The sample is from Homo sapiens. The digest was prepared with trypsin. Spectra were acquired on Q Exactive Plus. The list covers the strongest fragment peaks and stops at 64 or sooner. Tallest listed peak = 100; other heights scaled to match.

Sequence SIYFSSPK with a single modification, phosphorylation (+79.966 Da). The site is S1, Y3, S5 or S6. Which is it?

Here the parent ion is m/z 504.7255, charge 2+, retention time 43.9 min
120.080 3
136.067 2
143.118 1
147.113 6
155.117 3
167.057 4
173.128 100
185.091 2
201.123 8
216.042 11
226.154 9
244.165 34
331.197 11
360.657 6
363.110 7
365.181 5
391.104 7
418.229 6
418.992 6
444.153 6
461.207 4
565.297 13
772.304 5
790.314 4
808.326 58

The modified site is Y3, giving SIY(+79.97)FSSPK. The assignment to Y3 agrees with b2 at 201.123, y7(2+) at 461.207 and y6 at 808.326, while the assignment to S1 does not. Placement on Y3 fits y4 at 418.229, b3 at 444.153 and y5 at 565.297; placement on S5 does not. A modification at Y3 accounts for y3 at 331.197, y4 at 418.229 and y5 at 565.297, whereas one at S6 does not.

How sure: 99%
Annotation:
  120.080 Imm-F
  147.113 y1
  173.128 a2
  185.091 internal SP
  201.123 b2
  216.042 Imm-Y(ph)
  226.154 y2-H2O
  244.165 y2
  331.197 y3
  363.110 internal Y(+79.97)F-CO
  391.104 internal Y(+79.97)F
  418.229 y4
  444.153 b3
  461.207 y7(2+)
  565.297 y5
  790.314 y6-H2O
  808.326 y6